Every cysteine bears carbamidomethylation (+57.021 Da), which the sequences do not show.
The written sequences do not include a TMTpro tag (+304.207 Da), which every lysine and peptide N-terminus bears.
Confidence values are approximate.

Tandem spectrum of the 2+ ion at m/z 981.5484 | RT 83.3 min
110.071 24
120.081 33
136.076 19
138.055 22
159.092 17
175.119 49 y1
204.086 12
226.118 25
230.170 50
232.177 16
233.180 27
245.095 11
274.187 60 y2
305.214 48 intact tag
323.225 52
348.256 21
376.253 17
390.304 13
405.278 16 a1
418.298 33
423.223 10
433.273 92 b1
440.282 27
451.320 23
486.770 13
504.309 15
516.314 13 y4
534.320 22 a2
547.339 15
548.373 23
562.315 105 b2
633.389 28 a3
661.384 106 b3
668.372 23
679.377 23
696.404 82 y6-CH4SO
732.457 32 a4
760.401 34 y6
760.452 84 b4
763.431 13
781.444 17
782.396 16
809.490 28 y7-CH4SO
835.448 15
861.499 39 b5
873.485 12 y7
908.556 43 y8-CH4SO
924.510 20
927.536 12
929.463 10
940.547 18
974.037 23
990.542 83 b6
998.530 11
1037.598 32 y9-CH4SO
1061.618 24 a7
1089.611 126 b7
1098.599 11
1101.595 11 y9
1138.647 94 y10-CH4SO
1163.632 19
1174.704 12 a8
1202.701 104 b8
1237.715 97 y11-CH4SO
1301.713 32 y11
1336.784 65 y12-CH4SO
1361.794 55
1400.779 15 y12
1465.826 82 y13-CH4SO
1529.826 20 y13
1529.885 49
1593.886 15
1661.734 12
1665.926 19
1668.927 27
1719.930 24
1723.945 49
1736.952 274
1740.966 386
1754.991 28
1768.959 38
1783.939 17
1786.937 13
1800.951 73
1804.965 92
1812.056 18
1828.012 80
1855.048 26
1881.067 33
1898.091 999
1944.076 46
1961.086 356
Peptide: QEVVTEVIPM[+15.9949]LEVR, near certain
Mods: oxidation on M10; Formula: C80[13C]7H149N19[15N]2O27S; Monoisotopic mass: 1961.0828 Da; Share of listed intensity explained: 33%; Organism: Rattus norvegicus; Measured neutral mass: 1961.082 Da

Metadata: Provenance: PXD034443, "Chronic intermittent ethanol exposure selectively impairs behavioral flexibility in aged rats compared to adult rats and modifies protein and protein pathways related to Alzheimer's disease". Species: Rattus norvegicus. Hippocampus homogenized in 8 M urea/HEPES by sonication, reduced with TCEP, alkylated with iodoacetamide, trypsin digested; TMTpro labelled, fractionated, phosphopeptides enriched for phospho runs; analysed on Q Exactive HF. Proteolysis: trypsin. Instrument: Q Exactive HF.